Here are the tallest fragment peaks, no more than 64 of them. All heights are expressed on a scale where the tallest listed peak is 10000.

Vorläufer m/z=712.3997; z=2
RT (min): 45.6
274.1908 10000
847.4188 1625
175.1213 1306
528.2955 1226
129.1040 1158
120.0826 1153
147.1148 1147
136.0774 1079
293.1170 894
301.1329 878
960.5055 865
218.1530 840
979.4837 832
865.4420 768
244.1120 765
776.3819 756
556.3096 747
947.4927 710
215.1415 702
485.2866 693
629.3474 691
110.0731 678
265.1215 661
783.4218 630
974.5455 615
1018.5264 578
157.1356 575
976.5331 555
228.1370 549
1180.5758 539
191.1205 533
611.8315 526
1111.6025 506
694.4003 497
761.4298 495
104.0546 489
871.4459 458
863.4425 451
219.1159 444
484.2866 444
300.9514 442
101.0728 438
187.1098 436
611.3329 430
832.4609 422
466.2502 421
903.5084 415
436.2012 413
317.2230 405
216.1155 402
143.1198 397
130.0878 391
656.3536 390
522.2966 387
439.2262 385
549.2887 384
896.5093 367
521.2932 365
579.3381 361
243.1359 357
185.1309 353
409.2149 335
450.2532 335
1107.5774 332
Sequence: AIQHALDNLMVAK, probability 0.99
Modifications: none
Chemical formula: C62H106N18O18S
Theoretical neutral mass: 1422.7653 Da
Mass error: +13.7 ppm
Backbone bonds with an ion: 9 of 12
Precursor neutral mass: 1422.785 Da
Ions assigned: 147.11 y(1) | 218.15 y(2) | 317.22 y(3) | 903.51 y(8) | 974.55 y(9) | 1111.60 y(10) | 556.31 y(10)++ | 185.13 b(2) | 450.25 b(4) | 521.29 b(5) | 863.44 b(8) | 976.53 b(9) | 1107.58 b(10) | 129.10 y(1)-H2O | 130.09 y(1)-NH3 | 611.33 y(11)-H2O++ | 157.14 a(2) | 101.07 Q immonium | 104.05 M immonium | 110.07 H immonium | 611.83 y(11)-H2O++ isotope

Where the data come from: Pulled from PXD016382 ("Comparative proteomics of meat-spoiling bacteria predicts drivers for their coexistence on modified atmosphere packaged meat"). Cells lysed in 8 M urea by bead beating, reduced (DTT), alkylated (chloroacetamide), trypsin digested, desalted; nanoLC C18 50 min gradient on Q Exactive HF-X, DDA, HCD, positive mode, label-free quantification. Recorded for this sample: material: bacterial cells; medium: meat simulation medium; time: exponential growth phase. Enzyme used for proteolysis: trypsin. Note that the data were acquired on Q Exactive HF-X with HCD fragmentation.